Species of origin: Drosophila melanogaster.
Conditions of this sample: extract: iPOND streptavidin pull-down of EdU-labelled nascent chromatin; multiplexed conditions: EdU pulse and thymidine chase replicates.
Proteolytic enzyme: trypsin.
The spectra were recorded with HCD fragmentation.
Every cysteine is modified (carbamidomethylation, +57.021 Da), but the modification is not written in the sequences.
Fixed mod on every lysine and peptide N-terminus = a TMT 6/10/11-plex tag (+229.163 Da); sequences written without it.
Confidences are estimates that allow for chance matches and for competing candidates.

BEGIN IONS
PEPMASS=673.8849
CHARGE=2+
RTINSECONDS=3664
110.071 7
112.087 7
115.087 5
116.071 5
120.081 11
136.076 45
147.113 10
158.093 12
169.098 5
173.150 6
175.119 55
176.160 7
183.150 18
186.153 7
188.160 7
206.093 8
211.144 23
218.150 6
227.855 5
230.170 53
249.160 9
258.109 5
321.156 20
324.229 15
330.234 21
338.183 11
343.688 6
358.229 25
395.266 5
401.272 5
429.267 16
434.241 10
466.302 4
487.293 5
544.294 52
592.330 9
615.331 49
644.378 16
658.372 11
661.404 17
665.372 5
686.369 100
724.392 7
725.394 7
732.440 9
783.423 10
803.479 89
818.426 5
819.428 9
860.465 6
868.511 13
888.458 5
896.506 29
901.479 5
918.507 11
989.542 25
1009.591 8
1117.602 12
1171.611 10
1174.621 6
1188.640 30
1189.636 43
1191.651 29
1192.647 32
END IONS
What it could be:
#1 QADAAPLLYR (confidence 0.99)
PTMs: only the fixed ones
Theoretical neutral mass: 1345.7557 Da
Explained intensity: 72%
Cleavages seen: 9 of 9
Order taken from the database: none
Fragment ions:
Imm-R-NH3 112.087
Imm-Y 136.076
y1-NH3 158.093
AP internal 169.098
y1 175.119
PL-CO internal 183.150
PL internal 211.144
cleaved tag 230.170
ADA internal 258.109
y2-NH3 321.156
PLL internal 324.229
a1 330.234
y2 338.183
b1 358.229
APLL internal 395.266
a2 401.272
b2 429.267
y3-NH3 434.241
PLLY internal 487.293
b3 544.294
b4 615.331
y5-NH3 644.378
a5 658.372
y5 661.404
precursor-NH3++ 665.372
b5 686.369
y6 732.440
b6 783.423
y7 803.479
a7 868.511
b7 896.506
y8-NH3 901.479
y8 918.507
y9 989.542
b8 1009.591